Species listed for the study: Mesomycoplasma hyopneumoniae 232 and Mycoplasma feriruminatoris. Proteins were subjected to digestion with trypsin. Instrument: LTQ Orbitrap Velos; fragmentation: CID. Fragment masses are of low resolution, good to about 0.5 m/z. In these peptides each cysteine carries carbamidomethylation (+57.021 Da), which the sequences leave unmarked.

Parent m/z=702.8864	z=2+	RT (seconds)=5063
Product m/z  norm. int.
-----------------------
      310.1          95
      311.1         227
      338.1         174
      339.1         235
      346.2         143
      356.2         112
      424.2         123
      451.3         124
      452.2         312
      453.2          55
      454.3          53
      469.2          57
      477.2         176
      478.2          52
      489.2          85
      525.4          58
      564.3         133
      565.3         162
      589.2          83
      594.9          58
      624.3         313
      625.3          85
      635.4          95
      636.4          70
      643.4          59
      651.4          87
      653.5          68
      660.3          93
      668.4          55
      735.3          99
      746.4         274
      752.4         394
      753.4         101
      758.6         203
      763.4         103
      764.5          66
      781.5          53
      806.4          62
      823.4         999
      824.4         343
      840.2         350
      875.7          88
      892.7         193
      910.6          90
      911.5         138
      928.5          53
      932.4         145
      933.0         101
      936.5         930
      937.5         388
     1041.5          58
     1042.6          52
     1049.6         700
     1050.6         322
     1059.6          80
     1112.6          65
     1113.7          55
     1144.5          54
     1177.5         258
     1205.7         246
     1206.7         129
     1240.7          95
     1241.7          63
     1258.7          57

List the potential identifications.
QAGVILAQFMAQK
Match confidence: 0.99

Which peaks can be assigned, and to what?
* 338.1 = b4-H2O
* 339.1 = b4-NH3
* 346.2 = y3
* 356.2 = b4
* 451.3 = b5-H2O
* 452.2 = b5-NH3
* 453.2 = b5-NH3 iso1
* 477.2 = y4
* 478.2 = y4 iso1
* 525.4 = y9++
* 564.3 = b6-H2O
* 565.3 = b6-NH3
* 624.3 = y5
* 625.3 = y5 iso1
* 635.4 = b7-H2O
* 653.5 = b7
* 735.3 = y6-NH3
* 752.4 = y6
* 753.4 = y6 iso1
* 763.4 = b8-H2O
* 781.5 = b8
* 806.4 = y7-NH3
* 823.4 = y7
* 824.4 = y7 iso1
* 910.6 = b9-H2O
* 911.5 = b9-NH3
* 928.5 = b9
* 936.5 = y8
* 937.5 = y8 iso1
* 1041.5 = b10-H2O
* 1049.6 = y9
* 1050.6 = y9 iso1
* 1059.6 = b10
* 1112.6 = b11-H2O
* 1205.7 = y11
* 1206.7 = y11 iso1
* 1240.7 = b12-H2O
* 1258.7 = b12